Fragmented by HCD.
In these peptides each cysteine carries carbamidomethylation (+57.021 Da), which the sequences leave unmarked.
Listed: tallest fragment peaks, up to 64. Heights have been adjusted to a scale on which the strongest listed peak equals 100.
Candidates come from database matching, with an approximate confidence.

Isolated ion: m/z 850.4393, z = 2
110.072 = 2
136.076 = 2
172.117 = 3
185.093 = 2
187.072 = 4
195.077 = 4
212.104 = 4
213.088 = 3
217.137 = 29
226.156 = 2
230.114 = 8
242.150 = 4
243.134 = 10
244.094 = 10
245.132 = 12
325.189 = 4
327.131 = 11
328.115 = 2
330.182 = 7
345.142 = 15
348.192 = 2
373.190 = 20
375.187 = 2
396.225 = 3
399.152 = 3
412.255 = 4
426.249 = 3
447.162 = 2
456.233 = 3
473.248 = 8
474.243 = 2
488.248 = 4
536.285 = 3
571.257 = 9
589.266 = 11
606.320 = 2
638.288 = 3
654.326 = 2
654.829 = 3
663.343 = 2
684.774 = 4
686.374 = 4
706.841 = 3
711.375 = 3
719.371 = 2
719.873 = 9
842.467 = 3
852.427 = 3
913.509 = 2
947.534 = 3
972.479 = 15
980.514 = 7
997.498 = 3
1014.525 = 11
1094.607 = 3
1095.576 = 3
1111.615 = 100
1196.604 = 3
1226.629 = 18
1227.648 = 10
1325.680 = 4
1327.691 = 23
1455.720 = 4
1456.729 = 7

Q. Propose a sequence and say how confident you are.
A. MLQTDPTARPTINEL
P(correct): 0.99
Alternative assignments: none in contention

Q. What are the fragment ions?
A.
m/z 375.187: y3
m/z 686.374: y6
m/z 842.467: y7
m/z 913.509: y8
m/z 1111.615: y10
m/z 1226.629: y11
m/z 1327.691: y12
m/z 1455.720: y13
m/z 245.132: b2
m/z 373.190: b3
m/z 474.243: b4
m/z 589.266: b5
m/z 1325.680: b12
m/z 663.343: b12 2+
m/z 243.134: y2-H2O
m/z 719.371: y13-H2O 2+
m/z 719.873: y13-NH3 2+
m/z 456.233: b4-H2O
m/z 571.257: b5-H2O
m/z 654.829: b12-NH3 2+
m/z 711.375: b13-H2O 2+
m/z 217.137: a2
m/z 185.093: internal DP-CO
m/z 212.104: internal QT-H2O
m/z 213.088: internal DP
m/z 230.114: internal QT
m/z 242.150: internal LQ
m/z 244.094: internal NE
m/z 327.131: internal QTD-H2O
m/z 345.142: internal QTD
m/z 426.249: internal PTAR

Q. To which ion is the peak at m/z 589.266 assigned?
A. The peak at m/z 589.266 is the ion b5, which here means the first 5 residues (MLQTD), charge 1+.

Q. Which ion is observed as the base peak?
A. The annotation at m/z 1111.615 is y10, which stands for the last 10 residues (PTARPTINEL), charge 1+.

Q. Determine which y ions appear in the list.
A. y3, y6, y7, y8, y10, y11, y12 and y13.